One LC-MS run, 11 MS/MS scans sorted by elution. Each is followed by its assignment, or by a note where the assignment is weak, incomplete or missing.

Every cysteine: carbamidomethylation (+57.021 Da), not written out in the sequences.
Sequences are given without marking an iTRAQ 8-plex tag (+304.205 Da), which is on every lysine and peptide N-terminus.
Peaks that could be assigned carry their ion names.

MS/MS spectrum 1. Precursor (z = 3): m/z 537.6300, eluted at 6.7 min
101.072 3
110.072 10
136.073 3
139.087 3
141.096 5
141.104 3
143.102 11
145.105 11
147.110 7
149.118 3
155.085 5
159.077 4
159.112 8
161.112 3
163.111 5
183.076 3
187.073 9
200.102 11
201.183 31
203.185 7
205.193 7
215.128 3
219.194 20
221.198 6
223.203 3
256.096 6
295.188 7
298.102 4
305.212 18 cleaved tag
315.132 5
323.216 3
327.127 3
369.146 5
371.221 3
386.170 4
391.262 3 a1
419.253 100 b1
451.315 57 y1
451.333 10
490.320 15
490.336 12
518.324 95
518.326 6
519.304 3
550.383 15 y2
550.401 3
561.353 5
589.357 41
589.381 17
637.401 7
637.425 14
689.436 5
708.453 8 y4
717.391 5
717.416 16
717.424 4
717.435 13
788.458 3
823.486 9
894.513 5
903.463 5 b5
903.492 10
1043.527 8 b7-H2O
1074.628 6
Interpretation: NCPNLASVK - 75%

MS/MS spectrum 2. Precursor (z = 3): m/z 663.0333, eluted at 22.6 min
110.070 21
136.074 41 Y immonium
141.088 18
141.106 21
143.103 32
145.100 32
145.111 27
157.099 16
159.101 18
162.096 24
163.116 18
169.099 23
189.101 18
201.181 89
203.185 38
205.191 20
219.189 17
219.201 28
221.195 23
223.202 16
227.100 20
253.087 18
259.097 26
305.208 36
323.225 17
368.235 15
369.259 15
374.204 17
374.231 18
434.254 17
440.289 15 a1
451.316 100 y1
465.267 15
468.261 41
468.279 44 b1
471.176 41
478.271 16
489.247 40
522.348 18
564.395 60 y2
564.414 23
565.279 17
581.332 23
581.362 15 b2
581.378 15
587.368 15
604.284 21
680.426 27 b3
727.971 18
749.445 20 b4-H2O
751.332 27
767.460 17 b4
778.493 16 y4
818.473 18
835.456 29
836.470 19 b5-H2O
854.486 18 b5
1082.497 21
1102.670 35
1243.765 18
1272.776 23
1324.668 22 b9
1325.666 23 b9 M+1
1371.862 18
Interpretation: YIVSSPEEDVIK - 98%
PTMs: only the fixed ones
Chemical formula: C76[13C]14H147N19[15N]2O28
Calculated mass: 1986.1135 Da
Intensity explained: 27%
Order not shown by the fragments: P6-E8

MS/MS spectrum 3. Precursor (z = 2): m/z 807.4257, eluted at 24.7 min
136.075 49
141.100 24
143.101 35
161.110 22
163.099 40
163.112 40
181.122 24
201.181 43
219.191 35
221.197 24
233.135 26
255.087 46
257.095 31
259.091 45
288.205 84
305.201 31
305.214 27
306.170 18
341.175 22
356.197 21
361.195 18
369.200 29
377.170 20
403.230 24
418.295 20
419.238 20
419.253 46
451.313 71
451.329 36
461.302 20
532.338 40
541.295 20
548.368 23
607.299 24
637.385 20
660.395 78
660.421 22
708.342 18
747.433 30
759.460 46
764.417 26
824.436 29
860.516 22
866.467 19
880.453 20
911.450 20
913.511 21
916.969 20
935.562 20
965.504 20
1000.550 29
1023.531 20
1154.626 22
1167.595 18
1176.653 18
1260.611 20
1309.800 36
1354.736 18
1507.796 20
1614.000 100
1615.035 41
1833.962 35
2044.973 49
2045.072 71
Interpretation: unidentified

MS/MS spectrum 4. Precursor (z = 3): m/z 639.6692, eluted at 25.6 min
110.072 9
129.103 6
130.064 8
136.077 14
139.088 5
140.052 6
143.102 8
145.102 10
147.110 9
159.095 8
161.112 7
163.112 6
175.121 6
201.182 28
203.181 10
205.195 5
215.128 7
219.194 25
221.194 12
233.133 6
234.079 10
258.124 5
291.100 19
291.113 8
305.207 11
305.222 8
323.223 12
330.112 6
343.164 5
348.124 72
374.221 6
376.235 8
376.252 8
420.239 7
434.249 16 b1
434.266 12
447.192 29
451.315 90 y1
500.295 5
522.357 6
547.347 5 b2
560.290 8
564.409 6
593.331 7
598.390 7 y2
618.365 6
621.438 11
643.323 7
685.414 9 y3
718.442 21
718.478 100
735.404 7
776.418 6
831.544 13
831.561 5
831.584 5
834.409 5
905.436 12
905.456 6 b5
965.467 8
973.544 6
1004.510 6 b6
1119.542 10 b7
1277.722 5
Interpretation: EINEDVDLSFK - 90%
PTMs: only the fixed ones
Chemical formula: C71[13C]14H137N19[15N]2O28
Calculated mass: 1916.0352 Da
Intensity explained: 18%
Order not shown by the fragments: N3-D5

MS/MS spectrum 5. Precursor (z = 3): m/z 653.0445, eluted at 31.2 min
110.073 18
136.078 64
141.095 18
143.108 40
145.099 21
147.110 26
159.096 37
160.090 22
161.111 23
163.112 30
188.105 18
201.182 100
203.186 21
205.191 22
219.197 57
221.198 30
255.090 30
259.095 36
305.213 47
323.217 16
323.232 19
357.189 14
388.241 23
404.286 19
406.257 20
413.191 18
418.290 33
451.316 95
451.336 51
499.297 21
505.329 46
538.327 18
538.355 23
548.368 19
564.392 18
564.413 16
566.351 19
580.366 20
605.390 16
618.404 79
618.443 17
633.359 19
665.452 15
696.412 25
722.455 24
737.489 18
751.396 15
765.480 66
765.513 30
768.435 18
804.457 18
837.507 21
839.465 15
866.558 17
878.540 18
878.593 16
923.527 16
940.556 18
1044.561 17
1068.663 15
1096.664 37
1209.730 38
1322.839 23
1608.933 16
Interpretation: none found

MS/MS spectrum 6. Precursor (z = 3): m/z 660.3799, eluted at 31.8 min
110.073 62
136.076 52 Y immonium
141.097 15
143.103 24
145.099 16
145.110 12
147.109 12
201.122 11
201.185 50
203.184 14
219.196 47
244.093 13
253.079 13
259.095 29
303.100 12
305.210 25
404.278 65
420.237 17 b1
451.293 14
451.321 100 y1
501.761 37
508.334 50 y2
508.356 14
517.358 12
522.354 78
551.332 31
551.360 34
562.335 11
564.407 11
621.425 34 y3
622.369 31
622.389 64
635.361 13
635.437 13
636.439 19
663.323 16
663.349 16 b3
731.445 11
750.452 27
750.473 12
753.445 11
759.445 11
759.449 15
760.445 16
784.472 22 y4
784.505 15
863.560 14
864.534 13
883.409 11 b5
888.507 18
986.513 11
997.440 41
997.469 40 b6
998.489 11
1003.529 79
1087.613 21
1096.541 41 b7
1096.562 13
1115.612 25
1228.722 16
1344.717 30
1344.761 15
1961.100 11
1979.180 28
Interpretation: DGWYGNVVYLGK - 95%
PTMs: only the fixed ones
Chemical formula: C79[13C]14H139N21[15N]2O24
Calculated mass: 1978.0774 Da
Intensity explained: 23%
Order not shown by the fragments: G2-W3, Y4-G5

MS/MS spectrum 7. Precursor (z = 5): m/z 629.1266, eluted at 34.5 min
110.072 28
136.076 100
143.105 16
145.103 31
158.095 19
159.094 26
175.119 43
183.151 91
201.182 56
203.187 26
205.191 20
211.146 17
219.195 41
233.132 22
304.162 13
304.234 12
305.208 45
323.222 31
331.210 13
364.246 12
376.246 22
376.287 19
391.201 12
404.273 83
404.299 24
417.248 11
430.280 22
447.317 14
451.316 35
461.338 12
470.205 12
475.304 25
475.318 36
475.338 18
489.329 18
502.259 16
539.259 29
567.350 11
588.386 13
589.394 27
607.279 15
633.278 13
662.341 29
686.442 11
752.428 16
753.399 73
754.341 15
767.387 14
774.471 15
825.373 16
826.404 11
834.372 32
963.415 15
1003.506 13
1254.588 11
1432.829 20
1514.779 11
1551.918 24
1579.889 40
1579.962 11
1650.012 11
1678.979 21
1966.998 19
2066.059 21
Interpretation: unidentified

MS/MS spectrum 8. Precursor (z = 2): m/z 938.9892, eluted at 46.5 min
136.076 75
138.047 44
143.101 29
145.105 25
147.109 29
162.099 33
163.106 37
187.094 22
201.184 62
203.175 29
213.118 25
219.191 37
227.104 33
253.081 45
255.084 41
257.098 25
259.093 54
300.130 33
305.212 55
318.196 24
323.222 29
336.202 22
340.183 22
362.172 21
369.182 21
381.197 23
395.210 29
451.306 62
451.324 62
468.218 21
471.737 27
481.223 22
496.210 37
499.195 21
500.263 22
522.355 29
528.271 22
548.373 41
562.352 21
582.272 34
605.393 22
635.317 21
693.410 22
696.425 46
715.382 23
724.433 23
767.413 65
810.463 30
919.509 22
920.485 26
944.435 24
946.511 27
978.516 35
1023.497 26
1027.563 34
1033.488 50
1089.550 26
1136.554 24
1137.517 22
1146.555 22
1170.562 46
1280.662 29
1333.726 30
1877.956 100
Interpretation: unassigned

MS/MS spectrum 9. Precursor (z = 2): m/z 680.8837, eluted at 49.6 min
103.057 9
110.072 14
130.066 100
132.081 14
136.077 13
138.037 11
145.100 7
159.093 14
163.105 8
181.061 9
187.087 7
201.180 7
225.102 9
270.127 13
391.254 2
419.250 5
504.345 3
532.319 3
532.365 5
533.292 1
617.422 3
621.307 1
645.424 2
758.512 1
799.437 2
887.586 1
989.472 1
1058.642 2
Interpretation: unknown

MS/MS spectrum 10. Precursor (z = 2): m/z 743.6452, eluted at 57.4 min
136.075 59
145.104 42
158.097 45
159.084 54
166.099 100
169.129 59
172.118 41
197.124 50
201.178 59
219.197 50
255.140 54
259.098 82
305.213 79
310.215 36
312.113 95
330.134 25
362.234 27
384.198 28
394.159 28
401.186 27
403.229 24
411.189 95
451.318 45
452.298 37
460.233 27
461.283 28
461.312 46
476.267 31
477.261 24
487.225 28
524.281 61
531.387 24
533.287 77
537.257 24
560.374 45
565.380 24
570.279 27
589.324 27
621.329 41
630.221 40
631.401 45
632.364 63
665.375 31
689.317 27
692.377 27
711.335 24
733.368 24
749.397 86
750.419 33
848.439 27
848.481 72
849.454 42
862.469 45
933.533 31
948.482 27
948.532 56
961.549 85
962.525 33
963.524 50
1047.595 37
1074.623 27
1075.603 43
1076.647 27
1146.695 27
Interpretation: no confident match

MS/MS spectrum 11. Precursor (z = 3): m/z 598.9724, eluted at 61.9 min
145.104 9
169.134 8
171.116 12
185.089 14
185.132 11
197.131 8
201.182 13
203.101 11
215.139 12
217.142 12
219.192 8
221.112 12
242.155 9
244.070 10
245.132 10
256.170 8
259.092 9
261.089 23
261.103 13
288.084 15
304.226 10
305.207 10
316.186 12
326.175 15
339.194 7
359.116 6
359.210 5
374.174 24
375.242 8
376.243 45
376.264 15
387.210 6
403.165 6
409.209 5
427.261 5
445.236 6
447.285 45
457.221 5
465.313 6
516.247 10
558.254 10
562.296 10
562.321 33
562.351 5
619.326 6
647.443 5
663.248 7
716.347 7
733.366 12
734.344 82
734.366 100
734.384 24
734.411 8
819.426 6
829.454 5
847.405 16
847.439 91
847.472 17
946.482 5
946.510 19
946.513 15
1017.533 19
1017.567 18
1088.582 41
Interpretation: no reliable match

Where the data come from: The sample originates from Arachis hypogaea. Cleaved with trypsin. The experiment used TripleTOF 5600 as its mass spectrometer.